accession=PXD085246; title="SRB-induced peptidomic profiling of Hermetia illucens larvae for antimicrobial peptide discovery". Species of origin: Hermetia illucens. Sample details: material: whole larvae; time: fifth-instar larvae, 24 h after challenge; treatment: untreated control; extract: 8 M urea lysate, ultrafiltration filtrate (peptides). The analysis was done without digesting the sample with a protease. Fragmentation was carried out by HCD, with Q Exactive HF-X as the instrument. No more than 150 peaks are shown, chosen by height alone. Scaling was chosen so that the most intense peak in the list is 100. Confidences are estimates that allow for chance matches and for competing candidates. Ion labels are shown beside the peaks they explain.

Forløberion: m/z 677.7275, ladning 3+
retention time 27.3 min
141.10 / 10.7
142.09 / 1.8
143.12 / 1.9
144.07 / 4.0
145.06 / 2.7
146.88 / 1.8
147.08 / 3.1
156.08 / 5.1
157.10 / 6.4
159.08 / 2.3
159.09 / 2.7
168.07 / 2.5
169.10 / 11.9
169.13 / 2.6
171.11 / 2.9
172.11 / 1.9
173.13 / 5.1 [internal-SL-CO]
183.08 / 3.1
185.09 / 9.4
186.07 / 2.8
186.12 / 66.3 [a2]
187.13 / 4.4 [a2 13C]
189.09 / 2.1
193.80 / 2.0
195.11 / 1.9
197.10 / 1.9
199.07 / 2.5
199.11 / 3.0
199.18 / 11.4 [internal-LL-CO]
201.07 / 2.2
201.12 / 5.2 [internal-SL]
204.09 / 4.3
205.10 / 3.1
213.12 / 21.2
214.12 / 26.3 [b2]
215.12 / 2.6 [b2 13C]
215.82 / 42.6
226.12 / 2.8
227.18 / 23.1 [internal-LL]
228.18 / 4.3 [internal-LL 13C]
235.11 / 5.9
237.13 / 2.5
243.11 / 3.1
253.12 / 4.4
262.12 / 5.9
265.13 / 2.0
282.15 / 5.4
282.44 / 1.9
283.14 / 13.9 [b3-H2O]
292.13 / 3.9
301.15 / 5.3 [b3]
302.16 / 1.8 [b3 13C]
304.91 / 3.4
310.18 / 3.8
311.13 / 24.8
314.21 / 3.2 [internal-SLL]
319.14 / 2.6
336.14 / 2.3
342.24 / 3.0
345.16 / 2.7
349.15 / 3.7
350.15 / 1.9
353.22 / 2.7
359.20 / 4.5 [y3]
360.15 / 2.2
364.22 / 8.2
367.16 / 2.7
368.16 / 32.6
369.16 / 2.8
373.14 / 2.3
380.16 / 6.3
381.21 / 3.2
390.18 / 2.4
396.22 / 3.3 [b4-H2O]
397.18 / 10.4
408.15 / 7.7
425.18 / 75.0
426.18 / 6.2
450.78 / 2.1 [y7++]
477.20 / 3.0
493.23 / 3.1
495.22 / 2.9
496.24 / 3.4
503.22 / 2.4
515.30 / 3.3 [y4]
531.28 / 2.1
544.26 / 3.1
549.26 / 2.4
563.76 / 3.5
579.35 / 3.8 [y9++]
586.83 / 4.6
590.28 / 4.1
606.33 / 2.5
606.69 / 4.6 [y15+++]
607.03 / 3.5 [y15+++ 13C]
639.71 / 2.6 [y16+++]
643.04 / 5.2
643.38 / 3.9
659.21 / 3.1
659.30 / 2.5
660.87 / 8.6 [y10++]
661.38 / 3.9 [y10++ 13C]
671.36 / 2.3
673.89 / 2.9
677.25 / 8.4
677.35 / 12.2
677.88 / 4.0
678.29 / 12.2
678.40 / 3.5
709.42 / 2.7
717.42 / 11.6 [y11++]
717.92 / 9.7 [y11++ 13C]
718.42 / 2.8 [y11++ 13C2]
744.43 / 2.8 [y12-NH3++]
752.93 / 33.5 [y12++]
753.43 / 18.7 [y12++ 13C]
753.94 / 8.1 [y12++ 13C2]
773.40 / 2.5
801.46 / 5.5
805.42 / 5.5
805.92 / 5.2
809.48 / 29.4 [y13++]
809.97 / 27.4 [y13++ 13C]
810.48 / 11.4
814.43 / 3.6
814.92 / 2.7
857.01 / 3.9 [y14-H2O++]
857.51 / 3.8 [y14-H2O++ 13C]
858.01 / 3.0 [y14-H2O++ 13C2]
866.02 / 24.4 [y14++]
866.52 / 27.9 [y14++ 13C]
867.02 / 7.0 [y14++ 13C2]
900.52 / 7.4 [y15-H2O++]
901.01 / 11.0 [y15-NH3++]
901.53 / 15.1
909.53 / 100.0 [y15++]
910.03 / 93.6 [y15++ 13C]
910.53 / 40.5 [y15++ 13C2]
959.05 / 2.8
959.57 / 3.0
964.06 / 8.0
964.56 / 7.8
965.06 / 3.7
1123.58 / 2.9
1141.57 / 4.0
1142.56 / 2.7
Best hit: NVSLLALYKEKKERPRS
Conf.: almost certain, 99%
Calculated monoisotopic mass: 2030.1637 Da | Bond coverage: 11 of 16 | Protein's organism: Hermetia illucens